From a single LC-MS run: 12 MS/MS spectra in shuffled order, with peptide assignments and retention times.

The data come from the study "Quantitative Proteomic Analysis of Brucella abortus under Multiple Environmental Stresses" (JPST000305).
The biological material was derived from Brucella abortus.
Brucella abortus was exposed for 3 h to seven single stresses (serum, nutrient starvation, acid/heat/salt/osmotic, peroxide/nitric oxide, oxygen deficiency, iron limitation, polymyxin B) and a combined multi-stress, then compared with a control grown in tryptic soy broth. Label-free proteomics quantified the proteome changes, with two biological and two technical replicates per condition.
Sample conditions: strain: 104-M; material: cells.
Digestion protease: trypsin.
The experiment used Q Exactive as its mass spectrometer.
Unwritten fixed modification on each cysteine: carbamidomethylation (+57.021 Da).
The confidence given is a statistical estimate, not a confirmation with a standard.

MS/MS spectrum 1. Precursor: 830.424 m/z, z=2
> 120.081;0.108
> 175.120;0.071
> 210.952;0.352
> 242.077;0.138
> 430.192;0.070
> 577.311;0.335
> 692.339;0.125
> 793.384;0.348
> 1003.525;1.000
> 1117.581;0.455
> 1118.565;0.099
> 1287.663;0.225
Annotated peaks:
y1	175.12
y5	577.31
y6	692.34
y7	793.38
y9	1003.53
y12	1287.66
b5	430.19
b3-H2O	242.08
Peptide call: DSGLGLNPITDGMTLR
Confidence in the match: confident, 99%
Elution time: 60.8 minutes

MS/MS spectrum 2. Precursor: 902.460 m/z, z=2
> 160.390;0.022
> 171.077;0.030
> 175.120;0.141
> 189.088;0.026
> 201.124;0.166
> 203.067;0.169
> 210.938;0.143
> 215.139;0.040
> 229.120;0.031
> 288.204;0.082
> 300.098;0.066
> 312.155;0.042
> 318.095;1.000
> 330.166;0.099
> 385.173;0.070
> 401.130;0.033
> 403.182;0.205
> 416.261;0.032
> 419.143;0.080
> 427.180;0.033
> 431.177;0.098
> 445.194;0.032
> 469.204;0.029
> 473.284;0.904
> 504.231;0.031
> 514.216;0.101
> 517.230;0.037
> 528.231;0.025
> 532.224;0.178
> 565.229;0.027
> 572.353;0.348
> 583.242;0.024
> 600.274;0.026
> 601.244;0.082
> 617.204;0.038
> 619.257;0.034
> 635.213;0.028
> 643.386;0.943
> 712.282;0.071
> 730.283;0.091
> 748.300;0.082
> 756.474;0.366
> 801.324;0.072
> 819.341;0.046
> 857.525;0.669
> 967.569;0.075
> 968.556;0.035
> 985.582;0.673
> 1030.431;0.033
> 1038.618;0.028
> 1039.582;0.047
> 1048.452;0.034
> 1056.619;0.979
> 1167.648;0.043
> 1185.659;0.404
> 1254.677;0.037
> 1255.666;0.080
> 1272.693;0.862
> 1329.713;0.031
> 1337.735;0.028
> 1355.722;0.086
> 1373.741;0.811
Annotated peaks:
y1	175.12
y2	288.20
y3	416.26
y4	473.28
y5	572.35
y6	643.39
y7	756.47
y8	857.53
y9	985.58
y10	1056.62
y11	1185.66
y12	1272.69
y13	1373.74
b2	203.07
b3	318.10
b4	431.18
b5	532.22
b6	619.26
b7	748.30
b8	819.34
b10	1048.45
y9-H2O	967.57
y9-NH3	968.56
y10-H2O	1038.62
y10-NH3	1039.58
y11-H2O	1167.65
y12-H2O	1254.68
y12-NH3	1255.67
y13-H2O	1355.72
b5-H2O	514.22
b6-H2O	601.24
b7-H2O	730.28
b8-H2O	801.32
b10-H2O	1030.43
a4	403.18
a5	504.23
int TS-H2O	171.08
int TS	189.09
int DI-CO	201.12
int IT	215.14
int DI	229.12
int DIT-H2O	312.16
int DIT	330.17
int DDIT	445.19
Peptide call: SDDITSEAQTIAVGQLR
Confidence in the match: confident, 99%
Elution time: 56.0 minutes

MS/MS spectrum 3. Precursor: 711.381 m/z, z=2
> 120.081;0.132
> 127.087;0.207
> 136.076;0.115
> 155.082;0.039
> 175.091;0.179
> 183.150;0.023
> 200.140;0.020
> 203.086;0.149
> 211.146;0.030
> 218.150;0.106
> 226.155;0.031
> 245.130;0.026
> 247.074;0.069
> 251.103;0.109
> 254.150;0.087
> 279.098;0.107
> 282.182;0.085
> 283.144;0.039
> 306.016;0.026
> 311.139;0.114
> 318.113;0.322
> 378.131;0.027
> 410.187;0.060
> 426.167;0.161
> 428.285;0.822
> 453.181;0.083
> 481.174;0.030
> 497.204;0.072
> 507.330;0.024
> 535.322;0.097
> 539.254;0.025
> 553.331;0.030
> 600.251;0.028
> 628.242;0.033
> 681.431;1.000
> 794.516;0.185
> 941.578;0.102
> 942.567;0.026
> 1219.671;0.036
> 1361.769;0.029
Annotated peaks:
y2	218.15
y4	428.29
y7	681.43
y8	794.52
y9	941.58
y11	1219.67
b2	203.09
b3	318.11
b4	481.17
b5	628.24
y2-H2O	200.14
a2	175.09
a4	453.18
a5	600.25
int PG-CO	127.09
int PG	155.08
int IP-CO	183.15
int IP	211.15
int MD	247.07
int DY-CO	251.10
int PGV	254.15
int DY	279.10
int PLA	282.18
int YF-CO	283.14
int YF	311.14
int DYF	426.17
int PGVPLA	535.32
imm F	120.08
imm Y	136.08
Peptide call: AMDYFIPGVPLAK
Confidence in the match: confident, 99%
Elution time: 66.5 minutes

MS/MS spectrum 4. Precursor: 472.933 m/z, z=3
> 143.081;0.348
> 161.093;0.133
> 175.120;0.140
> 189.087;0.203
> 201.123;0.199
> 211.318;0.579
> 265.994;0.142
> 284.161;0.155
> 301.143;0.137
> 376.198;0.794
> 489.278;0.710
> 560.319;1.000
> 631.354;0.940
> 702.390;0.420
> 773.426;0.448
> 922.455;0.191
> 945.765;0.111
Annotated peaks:
y1	175.12
y3	376.20
y4	489.28
y5	560.32
y6	631.35
y7	702.39
y8	773.43
b2	189.09
b3-H2O	284.16
a2	161.09
int AA	143.08
int LS	201.12
Peptide call: STLLTQAAAALSNR
Confidence in the match: confident, 99%
Elution time: 62.0 minutes

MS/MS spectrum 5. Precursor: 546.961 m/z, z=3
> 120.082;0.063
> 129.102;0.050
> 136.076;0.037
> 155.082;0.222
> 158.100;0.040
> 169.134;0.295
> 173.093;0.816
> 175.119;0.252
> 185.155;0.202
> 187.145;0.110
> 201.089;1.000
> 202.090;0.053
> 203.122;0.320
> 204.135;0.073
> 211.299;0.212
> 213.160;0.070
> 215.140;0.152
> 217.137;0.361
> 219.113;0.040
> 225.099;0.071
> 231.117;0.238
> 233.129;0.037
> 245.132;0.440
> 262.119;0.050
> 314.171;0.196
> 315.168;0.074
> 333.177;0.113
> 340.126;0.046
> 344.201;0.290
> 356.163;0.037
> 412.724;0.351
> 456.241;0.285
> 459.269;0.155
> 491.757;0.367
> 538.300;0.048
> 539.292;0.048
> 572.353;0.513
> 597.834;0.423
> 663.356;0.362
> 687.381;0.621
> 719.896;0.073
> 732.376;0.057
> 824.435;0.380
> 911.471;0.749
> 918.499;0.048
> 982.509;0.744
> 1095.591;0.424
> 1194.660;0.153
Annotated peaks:
y1	175.12
y4	459.27
y5	572.35
y6	687.38
y7	824.44
y7^2	412.72
y8	911.47
y8^2	456.24
y9	982.51
y9^2	491.76
y10	1095.59
y11	1194.66
y11^2	597.83
y12^2	663.36
y13^2	719.90
b2	201.09
b3	314.17
y10-H2O^2	539.29
a2	173.09
int MV-CO	203.12
int VL	213.16
int IM-CO	217.14
int SH	225.10
int MV	231.12
int IM	245.13
int SHD	340.13
int IMV	344.20
b2 isotope	202.09
Peptide call: AEIMVLASHDLANVR
Confidence in the match: confident, 99%
Elution time: 55.6 minutes

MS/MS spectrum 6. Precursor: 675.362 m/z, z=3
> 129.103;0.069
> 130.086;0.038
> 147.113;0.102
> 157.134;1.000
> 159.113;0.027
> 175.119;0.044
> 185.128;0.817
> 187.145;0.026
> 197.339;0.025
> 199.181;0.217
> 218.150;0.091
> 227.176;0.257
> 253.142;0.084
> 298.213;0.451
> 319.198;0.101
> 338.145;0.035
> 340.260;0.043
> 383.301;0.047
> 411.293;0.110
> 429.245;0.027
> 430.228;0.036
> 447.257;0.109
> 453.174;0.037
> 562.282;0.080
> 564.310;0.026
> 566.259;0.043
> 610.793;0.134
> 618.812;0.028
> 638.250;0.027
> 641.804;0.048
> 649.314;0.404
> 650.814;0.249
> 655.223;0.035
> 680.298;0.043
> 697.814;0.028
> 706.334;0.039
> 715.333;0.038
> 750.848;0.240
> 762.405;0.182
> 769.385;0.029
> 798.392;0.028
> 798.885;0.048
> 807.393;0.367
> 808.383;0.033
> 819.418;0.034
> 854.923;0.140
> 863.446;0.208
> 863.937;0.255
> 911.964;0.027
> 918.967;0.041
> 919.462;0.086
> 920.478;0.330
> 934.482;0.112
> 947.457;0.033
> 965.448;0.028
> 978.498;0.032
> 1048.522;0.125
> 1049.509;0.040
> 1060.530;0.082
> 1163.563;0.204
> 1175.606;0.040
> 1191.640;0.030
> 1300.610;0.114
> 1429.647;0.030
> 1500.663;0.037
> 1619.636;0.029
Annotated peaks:
y1	147.11
y2	218.15
y3	319.20
y4	447.26
y5	562.28
y6	649.31
y7	762.41
y8	863.45
y9	934.48
y10	1048.52
y11	1163.56
y12	1300.61
y12^2	650.81
y13	1429.65
y13^2	715.33
y14^2	750.85
y15^2	807.39
y16^2	863.94
y17^2	920.48
b2	185.13
b3	298.21
b4	411.29
y1-H2O	129.10
y1-NH3	130.09
y4-H2O	429.25
y4-NH3	430.23
y12-H2O^2	641.80
y13-H2O^2	706.33
y15-H2O^2	798.39
y15-NH3^2	798.89
y16-H2O^2	854.92
y17-NH3^2	911.96
a2	157.13
a4	383.30
int IL-CO	199.18
int IL	227.18
int AEH	338.15
int ILL	340.26
int AEHD	453.17
Peptide call: AILLIAEHDNATLSDQTAK
Confidence in the match: confident, 99%
Elution time: 48.5 minutes

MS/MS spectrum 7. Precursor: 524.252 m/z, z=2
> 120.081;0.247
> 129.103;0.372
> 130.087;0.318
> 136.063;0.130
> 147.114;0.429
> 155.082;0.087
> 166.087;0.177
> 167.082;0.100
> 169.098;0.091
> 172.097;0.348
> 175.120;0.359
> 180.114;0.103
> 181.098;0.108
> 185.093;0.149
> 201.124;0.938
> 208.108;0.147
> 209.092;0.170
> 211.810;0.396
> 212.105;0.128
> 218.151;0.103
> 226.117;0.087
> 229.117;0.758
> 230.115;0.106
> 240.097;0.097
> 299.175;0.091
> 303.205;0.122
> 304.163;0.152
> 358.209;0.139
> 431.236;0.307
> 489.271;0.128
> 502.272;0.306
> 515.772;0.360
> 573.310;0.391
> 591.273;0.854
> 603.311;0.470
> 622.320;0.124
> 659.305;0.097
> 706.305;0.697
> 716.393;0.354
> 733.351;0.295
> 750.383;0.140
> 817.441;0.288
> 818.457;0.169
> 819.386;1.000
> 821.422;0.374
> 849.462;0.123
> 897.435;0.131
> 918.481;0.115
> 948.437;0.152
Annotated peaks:
y1	175.12
y2	304.16
y5	591.27
y6	706.31
y7	819.39
y8	948.44
b2	229.12
a2	201.12
Peptide call: VEIDTGEER
Confidence in the match: confident, 99%
Elution time: 22.6 minutes

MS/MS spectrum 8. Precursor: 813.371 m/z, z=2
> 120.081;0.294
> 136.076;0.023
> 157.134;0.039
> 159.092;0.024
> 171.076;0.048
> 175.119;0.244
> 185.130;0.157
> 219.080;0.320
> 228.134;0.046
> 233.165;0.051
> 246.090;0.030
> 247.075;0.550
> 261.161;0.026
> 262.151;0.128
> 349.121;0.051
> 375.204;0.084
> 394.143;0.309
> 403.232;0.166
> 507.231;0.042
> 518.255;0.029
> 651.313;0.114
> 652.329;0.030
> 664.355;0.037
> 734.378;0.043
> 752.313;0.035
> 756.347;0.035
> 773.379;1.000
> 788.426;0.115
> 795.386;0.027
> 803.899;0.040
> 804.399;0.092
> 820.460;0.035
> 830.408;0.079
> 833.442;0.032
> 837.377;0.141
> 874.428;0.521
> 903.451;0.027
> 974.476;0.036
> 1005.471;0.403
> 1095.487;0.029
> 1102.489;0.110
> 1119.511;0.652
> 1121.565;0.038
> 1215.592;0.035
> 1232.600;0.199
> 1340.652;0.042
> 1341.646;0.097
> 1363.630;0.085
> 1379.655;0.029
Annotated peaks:
y1	175.12
y3	403.23
y4	518.26
y7	773.38
y8	874.43
y9	1005.47
y10	1119.51
y11	1232.60
y12	1379.66
b2	247.08
b3	394.14
b4	507.23
b6	752.31
y7-NH3	756.35
y10-NH3	1102.49
a2	219.08
int LN	228.13
int FL-CO	233.17
int NM	246.09
int FL	261.16
int FLN	375.20
imm F	120.08
Peptide call: DMFLNMTPASDIDR
Confidence in the match: confident, 99%
Elution time: 62.2 minutes

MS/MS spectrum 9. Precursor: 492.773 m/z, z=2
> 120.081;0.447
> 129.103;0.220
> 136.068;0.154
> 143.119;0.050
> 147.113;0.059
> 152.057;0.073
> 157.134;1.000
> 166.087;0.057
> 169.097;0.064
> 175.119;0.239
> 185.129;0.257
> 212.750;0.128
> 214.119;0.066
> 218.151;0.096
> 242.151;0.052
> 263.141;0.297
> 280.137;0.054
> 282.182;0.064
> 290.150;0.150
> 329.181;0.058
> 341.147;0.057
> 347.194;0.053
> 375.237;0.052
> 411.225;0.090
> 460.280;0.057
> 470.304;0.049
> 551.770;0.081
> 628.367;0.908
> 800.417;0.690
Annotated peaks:
y1	147.11
y2	218.15
y3	347.19
y4	460.28
y6	628.37
y8	800.42
b2	185.13
b3	242.15
y1-H2O	129.10
y3-H2O	329.18
a2	157.13
int PA	169.10
int PAL	282.18
int GDPA	341.15
int PALE	411.23
Peptide call: ALGDPALEAK
Confidence in the match: confident, 99%
Elution time: 32.6 minutes

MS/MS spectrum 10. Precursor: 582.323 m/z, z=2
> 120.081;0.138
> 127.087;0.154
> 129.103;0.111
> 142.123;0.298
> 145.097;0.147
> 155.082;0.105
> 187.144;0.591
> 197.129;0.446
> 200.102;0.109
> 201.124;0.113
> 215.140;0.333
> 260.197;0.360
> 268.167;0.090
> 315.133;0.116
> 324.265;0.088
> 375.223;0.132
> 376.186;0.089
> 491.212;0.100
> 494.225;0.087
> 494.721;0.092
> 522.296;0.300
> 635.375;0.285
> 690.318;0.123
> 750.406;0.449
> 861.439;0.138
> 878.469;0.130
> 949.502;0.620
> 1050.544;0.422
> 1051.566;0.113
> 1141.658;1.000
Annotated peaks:
y2	260.20
y3	375.22
y4	522.30
y5	635.38
y6	750.41
y7	878.47
y8	949.50
y9	1050.54
b2	215.14
y1-H2O	129.10
y7-NH3	861.44
b2-H2O	197.13
b3-H2O	268.17
a2	187.14
int AQ	200.10
int AQD	315.13
int DLF	376.19
int DLFD	491.21
imm F	120.08
Peptide call: ITAQDLFDLK
Confidence in the match: confident, 99%
Elution time: 63.3 minutes

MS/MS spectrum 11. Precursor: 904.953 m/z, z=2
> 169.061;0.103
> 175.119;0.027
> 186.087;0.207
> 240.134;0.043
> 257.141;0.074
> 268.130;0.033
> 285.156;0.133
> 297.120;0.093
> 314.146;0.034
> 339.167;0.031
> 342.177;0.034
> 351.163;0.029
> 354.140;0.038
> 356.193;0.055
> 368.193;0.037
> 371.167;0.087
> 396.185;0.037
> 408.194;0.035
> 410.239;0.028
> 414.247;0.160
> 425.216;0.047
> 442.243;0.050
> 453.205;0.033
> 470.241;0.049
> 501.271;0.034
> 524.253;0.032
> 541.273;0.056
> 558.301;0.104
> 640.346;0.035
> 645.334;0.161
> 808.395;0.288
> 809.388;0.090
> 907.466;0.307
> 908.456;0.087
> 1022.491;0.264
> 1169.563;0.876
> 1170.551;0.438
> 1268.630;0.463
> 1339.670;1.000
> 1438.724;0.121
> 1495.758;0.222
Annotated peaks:
y1	175.12
y4	414.25
y6	558.30
y7	645.33
y8	808.40
y9	907.47
y10	1022.49
y11	1169.56
y12	1268.63
y13	1339.67
y14	1438.72
y15	1495.76
b2	186.09
b3	314.15
b4	371.17
b5	470.24
b6	541.27
b7	640.35
b2-NH3	169.06
b3-NH3	297.12
b4-NH3	354.14
b5-NH3	453.21
b6-NH3	524.25
a5	442.24
int PAA	240.13
int QGV	285.16
int QGVA	356.19
Peptide call: GQQGVAVFDVYSGSPAAR
Confidence in the match: confident, 99%
Elution time: 52.8 minutes

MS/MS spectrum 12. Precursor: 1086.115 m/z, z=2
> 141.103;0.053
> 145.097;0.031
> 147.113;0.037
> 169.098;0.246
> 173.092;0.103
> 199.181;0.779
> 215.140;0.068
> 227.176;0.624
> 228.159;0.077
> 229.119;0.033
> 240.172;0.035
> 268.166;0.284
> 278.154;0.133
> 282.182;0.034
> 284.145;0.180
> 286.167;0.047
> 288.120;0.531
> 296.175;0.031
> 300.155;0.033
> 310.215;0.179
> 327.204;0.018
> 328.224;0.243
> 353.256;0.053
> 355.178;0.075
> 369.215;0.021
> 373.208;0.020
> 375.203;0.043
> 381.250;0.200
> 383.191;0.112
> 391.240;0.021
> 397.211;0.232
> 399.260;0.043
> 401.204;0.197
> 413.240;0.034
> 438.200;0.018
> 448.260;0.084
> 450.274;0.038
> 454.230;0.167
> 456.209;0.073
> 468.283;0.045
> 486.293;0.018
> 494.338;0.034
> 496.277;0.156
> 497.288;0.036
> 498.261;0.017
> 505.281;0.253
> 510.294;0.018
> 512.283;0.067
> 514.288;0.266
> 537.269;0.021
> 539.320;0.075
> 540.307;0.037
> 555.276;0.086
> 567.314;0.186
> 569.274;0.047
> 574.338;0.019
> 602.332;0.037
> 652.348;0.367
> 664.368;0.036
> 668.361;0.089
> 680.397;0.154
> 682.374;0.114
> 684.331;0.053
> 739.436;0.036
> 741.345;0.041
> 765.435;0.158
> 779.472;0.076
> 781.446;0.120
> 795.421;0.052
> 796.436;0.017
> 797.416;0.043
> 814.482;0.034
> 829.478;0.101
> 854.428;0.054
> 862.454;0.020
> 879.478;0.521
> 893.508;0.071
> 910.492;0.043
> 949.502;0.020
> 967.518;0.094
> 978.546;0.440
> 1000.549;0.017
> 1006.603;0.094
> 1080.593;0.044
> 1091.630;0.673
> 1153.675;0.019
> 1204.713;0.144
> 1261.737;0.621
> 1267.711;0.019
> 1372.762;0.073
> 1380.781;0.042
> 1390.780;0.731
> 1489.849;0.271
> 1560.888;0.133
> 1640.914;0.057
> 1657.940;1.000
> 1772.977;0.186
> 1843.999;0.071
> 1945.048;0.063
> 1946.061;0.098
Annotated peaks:
y1	147.11
y2	278.15
y3	391.24
y4	448.26
y5	505.28
y6	652.35
y7	765.44
y8	879.48
y9	978.55
y10	1091.63
y11	1204.71
y12	1261.74
y13	1390.78
y14	1489.85
y15	1560.89
y16	1657.94
y16^2	829.48
y17	1772.98
y18	1844.00
y19	1945.05
b2	227.18
b3	328.22
b4	399.26
b5	514.29
b7	682.37
b8	781.45
b9	910.49
b10	967.52
b11	1080.59
y8-NH3	862.45
y13-H2O	1372.76
y16-NH3	1640.91
b3-H2O	310.22
b4-H2O	381.25
b5-H2O	496.28
b7-H2O	664.37
b10-H2O	949.50
a2	199.18
a5	486.29
int PA-CO	141.10
int TA-CO	145.10
int PA	169.10
int TA	173.09
int IT	215.14
int VE	229.12
int PAV	268.17
int TAD	288.12
int AVE	300.16
int LVN	327.20
int NIF	375.20
int DPAV	383.19
int PAVE	397.21
int ITAD	401.20
int EGIL	413.24
int PAVEG	454.23
int PAVEGI	567.31
y19 isotope	1946.06
Peptide call: IITADPAVEGILVNIFGGIMK
Confidence in the match: confident, 99%
Elution time: 81.2 minutes